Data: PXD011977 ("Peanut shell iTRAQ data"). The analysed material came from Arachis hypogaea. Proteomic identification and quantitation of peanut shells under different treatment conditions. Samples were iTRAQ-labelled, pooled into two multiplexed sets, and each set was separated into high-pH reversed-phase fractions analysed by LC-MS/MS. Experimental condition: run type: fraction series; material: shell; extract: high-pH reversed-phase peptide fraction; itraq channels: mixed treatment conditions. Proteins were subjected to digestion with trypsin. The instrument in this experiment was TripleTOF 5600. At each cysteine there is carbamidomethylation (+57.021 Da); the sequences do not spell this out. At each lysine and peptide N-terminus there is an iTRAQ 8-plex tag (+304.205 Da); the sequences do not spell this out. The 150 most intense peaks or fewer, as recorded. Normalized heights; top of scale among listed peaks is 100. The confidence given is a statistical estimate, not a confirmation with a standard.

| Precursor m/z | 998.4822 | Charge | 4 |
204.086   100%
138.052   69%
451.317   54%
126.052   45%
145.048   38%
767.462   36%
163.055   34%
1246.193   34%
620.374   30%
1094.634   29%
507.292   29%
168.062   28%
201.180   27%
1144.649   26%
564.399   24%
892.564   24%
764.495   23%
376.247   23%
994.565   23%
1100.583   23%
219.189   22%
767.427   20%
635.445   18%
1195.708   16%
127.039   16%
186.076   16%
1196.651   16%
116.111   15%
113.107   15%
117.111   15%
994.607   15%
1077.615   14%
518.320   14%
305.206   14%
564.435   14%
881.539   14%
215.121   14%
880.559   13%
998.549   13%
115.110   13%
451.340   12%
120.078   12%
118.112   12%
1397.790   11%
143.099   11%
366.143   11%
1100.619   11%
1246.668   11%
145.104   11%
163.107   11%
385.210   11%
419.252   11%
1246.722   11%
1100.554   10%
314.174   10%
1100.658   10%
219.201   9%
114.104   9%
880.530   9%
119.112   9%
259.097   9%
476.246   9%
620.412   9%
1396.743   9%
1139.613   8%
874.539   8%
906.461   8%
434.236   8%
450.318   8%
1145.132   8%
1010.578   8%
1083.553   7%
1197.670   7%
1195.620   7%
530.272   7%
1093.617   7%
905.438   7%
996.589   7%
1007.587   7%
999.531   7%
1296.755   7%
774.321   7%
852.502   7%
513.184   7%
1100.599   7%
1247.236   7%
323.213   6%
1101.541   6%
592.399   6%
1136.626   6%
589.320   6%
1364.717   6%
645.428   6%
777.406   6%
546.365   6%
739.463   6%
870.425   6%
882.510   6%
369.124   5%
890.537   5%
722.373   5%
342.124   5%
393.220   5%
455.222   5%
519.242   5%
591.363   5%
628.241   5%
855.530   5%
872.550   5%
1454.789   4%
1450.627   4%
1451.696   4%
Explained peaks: {"451.317": "y1 +K", "564.399": "y2 +L", "635.445": "y3 +A", "764.495": "y4 +E", "1007.587": "y7 +DGA", "376.247": "b1 +A", "507.292": "b2 +M", "620.374": "b3 +L", "880.530": "b5 +FI", "994.565": "b6 +N", "1093.617": "b7 +V", "1396.743": "b10 +TSD", "874.539": "y6-H2O", "589.320": "y9-H2O²⁺", "882.510": "y14-H2O²⁺", "186.076": "oxonium HexNAc-H2O", "204.086": "oxonium HexNAc", "366.143": "oxonium HexHexNAc", "1144.649": "Y0²⁺", "1246.193": "Y1²⁺", "385.210": "internal-AEAL", "113.107": "reporter", "114.104": "reporter", "115.110": "reporter", "116.111": "reporter", "117.111": "reporter", "118.112": "reporter", "119.112": "reporter"}
Ranked matches:
1) AMLFINVTSDGAEALK plus an N-glycan near 1703 Da; its composition is open (confidence 90%)
Observed mass: 3989.900 Da